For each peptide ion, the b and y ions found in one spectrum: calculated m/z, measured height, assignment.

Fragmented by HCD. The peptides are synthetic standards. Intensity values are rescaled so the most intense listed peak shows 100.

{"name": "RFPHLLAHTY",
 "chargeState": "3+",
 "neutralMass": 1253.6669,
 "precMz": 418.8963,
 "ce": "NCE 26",
 "masses": [182.081, 269.648, 283.129, 304.177, 326.190, 359.200, 382.732, 401.230, 418.250, 420.188, 486.780, 491.225, 537.304, 538.288, 604.309, 717.393, 764.457, 835.494],
 "heights": [100, 44, 23, 5, 15, 4, 13, 14, 29, 6, 17, 8, 12, 46, 16, 16, 7, 26],
 "ion": ["y_1", "b_4++", "y_2", "b_2", "b_5++", "y_6++", "b_6++", "b_3", "b_7++", "y_3", "b_8++", "y_4", "b_9++", "b_4", "y_5", "y_6", "b_6", "b_7"]}

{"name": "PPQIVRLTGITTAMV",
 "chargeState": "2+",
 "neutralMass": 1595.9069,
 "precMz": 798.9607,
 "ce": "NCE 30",
 "masses": [118.086, 195.113, 249.127, 320.164, 323.171, 421.212, 436.255, 522.259, 535.324, 538.335, 588.859, 639.382, 674.901, 740.421, 750.434, 905.557, 962.578, 1075.662, 1161.666, 1176.710, 1274.750, 1277.758, 1348.795, 1402.809, 1499.861],
 "heights": [3, 3, 26, 3, 7, 4, 5, 4, 5, 11, 19, 49, 100, 32, 10, 6, 3, 14, 5, 9, 4, 5, 20, 4, 10],
 "ion": ["y_1", "b_2", "y_2", "y_3", "b_3", "y_4", "b_4", "y_5", "b_5", "b_10++", "b_11++", "b_12++", "b_13++", "b_14++", "y_14++", "b_8", "b_9", "b_10", "y_11", "b_11", "y_12", "b_12", "b_13", "y_13", "y_14"]}

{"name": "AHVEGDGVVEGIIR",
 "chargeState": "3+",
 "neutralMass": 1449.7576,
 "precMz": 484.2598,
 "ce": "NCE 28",
 "masses": [175.119, 201.147, 209.103, 288.203, 294.179, 305.135, 308.172, 333.646, 343.713, 383.180, 401.287, 432.714, 437.214, 458.309, 494.236, 587.351, 609.263, 666.284, 686.420, 765.353, 785.488, 864.421, 1050.485],
 "heights": [15, 1, 6, 9, 1, 1, 8, 2, 13, 3, 6, 1, 4, 81, 2, 100, 5, 69, 55, 85, 1, 14, 2],
 "ion": ["y_1", "y_3++", "b_2", "y_2", "y_5++", "b_6++", "b_3", "b_7++", "y_6++", "b_8++", "y_3", "b_9++", "b_4", "y_4", "b_5", "y_5", "b_6", "b_7", "y_6", "b_8", "y_7", "b_9", "b_11"]}

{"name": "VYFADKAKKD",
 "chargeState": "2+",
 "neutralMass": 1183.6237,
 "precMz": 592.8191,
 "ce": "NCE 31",
 "masses": [134.045, 262.140, 263.139, 388.219, 390.235, 410.207, 461.272, 461.753, 462.253, 526.300, 543.285, 589.367, 596.271, 704.394, 775.431, 795.404, 922.499, 923.499, 1085.563],
 "heights": [1, 22, 59, 5, 9, 9, 9, 50, 22, 14, 44, 17, 4, 19, 50, 10, 100, 40, 16],
 "ion": ["y_1", "y_2", "b_2", "y_7++", "y_3", "b_3", "y_4", "y_8++", "b_8++", "b_9++", "y_9++", "y_5", "b_5", "y_6", "y_7", "b_7", "y_8", "b_8", "y_9"]}